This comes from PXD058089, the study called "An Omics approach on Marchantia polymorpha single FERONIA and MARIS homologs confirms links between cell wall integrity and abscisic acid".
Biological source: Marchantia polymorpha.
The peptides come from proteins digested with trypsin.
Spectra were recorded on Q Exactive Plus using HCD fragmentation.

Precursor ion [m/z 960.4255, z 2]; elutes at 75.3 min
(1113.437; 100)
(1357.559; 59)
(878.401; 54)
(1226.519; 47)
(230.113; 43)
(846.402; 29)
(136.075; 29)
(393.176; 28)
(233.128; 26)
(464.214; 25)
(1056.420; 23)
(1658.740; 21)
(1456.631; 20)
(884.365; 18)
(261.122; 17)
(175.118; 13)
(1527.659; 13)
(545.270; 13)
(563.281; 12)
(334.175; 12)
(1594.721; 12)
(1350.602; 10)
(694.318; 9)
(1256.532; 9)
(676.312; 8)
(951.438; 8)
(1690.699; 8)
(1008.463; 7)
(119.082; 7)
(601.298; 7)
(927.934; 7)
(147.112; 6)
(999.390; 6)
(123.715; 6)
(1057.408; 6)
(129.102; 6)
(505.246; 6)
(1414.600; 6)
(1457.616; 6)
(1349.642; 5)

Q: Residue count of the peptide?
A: Residue count: 18.

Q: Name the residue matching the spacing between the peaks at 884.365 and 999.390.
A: The peaks are 115.025 apart, matching aspartate (D) with residue mass 115.027.

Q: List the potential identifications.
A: TQYAVMIGGDNFGC[+57.0215]GSSR
Confidence: 0.99

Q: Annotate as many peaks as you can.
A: 175.118 y1, 884.365 y8, 999.390 y9, 1056.420 y10, 1113.437 y11, 1226.519 y12, 1357.559 y13, 1456.631 y14, 1527.659 y15, 230.113 b2, 393.176 b3, 464.214 b4, 563.281 b5, 694.318 b6, 545.270 b5-18, 676.312 b6-18, 334.175 internal YAV, 136.075 imm(Y)